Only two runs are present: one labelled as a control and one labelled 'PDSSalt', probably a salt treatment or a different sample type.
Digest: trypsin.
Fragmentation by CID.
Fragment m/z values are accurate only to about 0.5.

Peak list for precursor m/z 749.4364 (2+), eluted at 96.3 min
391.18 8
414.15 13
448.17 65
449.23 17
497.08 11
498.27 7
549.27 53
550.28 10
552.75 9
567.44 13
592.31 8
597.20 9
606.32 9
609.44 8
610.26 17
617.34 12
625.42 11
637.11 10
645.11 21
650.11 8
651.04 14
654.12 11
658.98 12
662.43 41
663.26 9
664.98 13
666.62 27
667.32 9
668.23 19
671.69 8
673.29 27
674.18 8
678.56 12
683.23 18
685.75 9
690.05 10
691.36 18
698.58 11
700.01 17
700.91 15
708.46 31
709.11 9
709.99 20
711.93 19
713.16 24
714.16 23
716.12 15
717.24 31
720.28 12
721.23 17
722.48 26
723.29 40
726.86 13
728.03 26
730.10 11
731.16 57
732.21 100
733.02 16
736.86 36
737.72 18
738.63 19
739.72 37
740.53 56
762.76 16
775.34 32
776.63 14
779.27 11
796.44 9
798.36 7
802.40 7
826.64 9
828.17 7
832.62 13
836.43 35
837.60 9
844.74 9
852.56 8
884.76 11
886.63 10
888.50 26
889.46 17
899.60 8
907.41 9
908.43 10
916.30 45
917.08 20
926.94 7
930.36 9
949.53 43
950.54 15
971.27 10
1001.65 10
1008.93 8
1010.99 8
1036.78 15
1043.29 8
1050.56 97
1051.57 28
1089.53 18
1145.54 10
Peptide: (pyro)-QLQSGLLLITGPFK
Probability correct: 0.99
PTMs: cyclisation to pyroglutamate on the N-terminus; Elemental formula: C71H116N16O19; Calculated monoisotopic mass: 1496.8603 Da; Precursor mass error: -1.3 ppm; Share of listed intensity explained: 35%; Backbone bonds with an ion: 8 of 13; Order not fixed by the main ion series: Q1-Q3, S4-G5, P12-K14
Peak assignments:
y3: 391.18
y4: 448.17
y4 M+1: 449.23
b5: 497.08
y5: 549.27
y5 M+1: 550.28
b6-18: 592.31
b6: 610.26
y6: 662.43
y6 M+1: 663.26
b7: 723.29
parent-18^2+: 740.53
y7: 775.34
b8: 836.43
b8 M+1: 837.60
y8: 888.50
y8 M+1: 889.46
b9: 949.53
b9 M+1: 950.54
y9: 1001.65
b10: 1050.56
b10 M+1: 1051.57
b11-18: 1089.53
y11: 1145.54